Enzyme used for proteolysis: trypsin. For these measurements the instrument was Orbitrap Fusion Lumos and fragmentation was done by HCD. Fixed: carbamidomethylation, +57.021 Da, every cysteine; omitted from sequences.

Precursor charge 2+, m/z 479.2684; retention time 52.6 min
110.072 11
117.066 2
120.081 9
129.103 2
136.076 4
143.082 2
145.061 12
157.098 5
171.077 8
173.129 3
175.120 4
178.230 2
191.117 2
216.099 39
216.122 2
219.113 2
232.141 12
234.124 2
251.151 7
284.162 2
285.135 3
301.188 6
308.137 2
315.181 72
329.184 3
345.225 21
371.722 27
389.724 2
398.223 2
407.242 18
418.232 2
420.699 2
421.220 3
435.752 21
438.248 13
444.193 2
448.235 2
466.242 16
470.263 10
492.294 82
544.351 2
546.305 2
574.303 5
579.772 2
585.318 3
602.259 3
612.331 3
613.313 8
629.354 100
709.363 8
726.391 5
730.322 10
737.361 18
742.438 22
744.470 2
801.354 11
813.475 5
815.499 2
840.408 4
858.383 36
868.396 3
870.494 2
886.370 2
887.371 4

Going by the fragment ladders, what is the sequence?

Precursor: m/z 479.2684; charge: 2+; neutral mass: 956.522 Da.

The y series is read from the C-terminus and starts from water plus a proton (19.018):
y1 175.120: +156.102 = R
y2 232.141: +57.021 = G
y3 345.225: +113.084 = L/I
y4 492.294: +147.069 = F
y5 629.354: +137.060 = H
y6 742.438: +113.084 = L/I
y7 813.475: +71.037 = A
y8 870.494: +57.019 = G
What remains between the final y ion and the whole peptide (MH+)? 87.04 = S

b series, read from the N-terminus, beginning at a proton (1.007):
b2 145.061: +144.054 = a gap that may be G + S (this step gives no order)
b3 216.099: +71.038 = A
b4 329.184: +113.085 = L/I
b5 466.242: +137.058 = H
b6 613.313: +147.071 = F
b7 726.391: +113.078 = L/I
Remaining mass between the last b ion and MH+ - H2O: 213.13 = a gap that may be G + R, or N + V (this step gives no order)

The match is the peptide SGALHFLGR. Its calculated mass is 956.519 Da. Note that the steps do not separate L from I.

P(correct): 99%
Peaks accounted for: [(110.07, "imm H"), (117.07, "a2"), (120.08, "imm F"), (145.06, "b2"), (175.12, "y1"), (216.10, "b3"), (232.14, "y2"), (251.15, "int(LH)"), (285.14, "int(HF)"), (301.19, "a4"), (315.18, "y5++"), (329.18, "b4"), (345.23, "y3"), (371.72, "y6++"), (398.22, "int(LHF)"), (407.24, "y7++"), (435.75, "y8++"), (438.25, "a5"), (448.24, "b5-H2O"), (466.24, "b5"), (470.26, "precursor-H2O++"), (492.29, "y4"), (585.32, "a6"), (612.33, "y5-NH3"), (613.31, "b6"), (629.35, "y5"), (726.39, "b7"), (742.44, "y6"), (813.48, "y7"), (870.49, "y8")]